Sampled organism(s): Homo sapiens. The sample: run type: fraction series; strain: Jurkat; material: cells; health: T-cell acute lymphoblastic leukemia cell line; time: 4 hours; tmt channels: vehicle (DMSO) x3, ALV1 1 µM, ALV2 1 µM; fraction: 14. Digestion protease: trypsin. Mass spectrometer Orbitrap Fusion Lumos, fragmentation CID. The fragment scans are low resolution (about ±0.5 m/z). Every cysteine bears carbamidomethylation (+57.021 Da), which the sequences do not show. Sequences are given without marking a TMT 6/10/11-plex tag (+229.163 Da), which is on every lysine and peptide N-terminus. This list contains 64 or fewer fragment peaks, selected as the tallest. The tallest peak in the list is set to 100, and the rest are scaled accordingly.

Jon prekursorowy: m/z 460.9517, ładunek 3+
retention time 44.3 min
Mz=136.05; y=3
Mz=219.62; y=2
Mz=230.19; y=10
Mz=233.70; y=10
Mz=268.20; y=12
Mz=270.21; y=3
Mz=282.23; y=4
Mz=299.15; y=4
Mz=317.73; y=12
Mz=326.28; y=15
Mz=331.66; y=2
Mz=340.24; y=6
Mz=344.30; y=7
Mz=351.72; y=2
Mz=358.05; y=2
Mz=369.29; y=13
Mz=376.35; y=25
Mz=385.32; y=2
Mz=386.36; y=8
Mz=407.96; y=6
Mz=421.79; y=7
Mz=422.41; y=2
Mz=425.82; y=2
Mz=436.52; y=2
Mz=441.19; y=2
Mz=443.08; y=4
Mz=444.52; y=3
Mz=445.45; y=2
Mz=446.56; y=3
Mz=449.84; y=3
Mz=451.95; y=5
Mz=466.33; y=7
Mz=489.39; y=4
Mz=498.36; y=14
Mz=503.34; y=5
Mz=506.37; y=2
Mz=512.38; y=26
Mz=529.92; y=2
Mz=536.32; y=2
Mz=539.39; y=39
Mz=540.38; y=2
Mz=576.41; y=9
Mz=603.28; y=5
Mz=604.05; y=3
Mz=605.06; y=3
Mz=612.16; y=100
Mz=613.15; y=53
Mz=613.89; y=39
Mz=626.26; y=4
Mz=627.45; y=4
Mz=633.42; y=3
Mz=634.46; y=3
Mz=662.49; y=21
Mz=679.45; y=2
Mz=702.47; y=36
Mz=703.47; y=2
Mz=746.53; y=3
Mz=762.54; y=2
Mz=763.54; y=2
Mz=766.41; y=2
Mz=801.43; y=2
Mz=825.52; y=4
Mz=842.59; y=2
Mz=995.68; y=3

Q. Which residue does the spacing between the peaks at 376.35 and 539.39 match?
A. Between the peaks lies a gap of 163.04, matching tyrosine (Y), for which the residue mass is 163.06.

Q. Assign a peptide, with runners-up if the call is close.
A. RPPVYYK
Confidence: 99%

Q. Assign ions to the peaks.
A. 376.35 y1, 539.39 y2, 270.21 y2^2+, 702.47 y3, 449.84 y5^2+, 995.68 y6, 498.36 y6^2+, 386.36 b1, 340.24 b4^2+, 842.59 b5, 421.79 b5^2+, 503.34 b6^2+, 466.33 b2-NH3, 662.49 b4-NH3, 825.52 b5-NH3, 136.05 imm. Y, 540.38 y2 iso1, 703.47 y3 iso1